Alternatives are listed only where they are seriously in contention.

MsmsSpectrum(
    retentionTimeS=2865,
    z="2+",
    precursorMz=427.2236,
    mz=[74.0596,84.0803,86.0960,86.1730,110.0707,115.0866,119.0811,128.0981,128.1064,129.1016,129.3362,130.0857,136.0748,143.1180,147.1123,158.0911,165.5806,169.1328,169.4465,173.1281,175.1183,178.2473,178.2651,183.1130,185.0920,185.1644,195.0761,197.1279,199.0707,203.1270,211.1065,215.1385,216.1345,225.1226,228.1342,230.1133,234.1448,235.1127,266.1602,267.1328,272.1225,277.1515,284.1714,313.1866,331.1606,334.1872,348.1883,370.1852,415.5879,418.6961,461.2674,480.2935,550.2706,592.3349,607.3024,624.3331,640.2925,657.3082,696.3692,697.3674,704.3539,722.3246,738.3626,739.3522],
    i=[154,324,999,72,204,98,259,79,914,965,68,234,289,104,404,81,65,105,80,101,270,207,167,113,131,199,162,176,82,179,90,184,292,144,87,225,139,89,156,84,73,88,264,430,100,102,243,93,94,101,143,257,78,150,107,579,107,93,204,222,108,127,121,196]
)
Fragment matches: a1 (74.0596) | imm K-NH3 (84.0803) | imm L/I (86.0960) | y1-H2O (129.1016) | y1-NH3 (130.0857) | imm Y (136.0748) | y1 (147.1123) | y2-H2O (216.1345) | b2 (230.1133) | y2 (234.1448) | y3-NH3 (331.1606) | y3 (348.1883) | y4 (461.2674) | y5-NH3 (607.3024) | y5 (624.3331)
Best hit: TQYLNSK, probability 0.98
Molecular formula: C37H60N10O13 | Theoretical neutral mass: 852.4341 Da | Precursor error: -1.7 ppm | Bond coverage: 5 of 6 | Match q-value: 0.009 | Order not shown by the fragments: T1-Q2

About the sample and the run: Conditions of this sample: organism: Saccharomyces cerevisiae. Proteins were proteolysed with trypsin. The method of fragmentation was HCD.